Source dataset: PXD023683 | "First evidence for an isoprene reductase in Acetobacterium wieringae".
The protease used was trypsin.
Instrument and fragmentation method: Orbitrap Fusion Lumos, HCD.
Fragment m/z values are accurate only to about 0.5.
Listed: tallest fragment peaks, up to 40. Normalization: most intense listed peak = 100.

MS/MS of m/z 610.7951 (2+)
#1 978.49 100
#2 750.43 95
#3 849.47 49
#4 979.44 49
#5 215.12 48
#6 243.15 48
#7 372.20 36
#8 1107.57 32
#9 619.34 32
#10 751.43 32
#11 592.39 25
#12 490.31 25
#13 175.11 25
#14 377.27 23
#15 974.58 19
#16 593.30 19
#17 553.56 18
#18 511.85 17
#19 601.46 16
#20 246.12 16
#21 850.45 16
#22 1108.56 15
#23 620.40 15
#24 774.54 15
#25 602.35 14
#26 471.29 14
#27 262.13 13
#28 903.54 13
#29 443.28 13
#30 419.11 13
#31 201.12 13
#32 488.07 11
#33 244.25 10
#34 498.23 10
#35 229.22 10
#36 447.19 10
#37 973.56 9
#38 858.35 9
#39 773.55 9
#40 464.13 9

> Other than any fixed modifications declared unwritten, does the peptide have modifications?
The answer is no.

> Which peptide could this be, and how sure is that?
1. LEEVMEISDR (confidence 0.99)

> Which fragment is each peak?
978.49 [y8], 750.43 [y6], 849.47 [y7], 979.44 [y8+i], 215.12 [a2], 243.15 [b2], 372.20 [b3], 1107.57 [y9], 619.34 [y5], 751.43 [y6+i], 490.31 [y4], 175.11 [y1], 377.27 [y3], 850.45 [y7+i], 1108.56 [y9+i], 620.40 [y5+i], 471.29 [b4], 903.54 [a8], 443.28 [a4]

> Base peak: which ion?
The ion at m/z 978.49 is y8, corresponding to the last 8 residues (EVMEISDR), charge 1+.

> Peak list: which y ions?
y1, y3, y4, y5, y6, y7, y8 and y9.

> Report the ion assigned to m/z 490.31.
m/z 490.31 = y4; the last 4 residues (ISDR), charge 1+.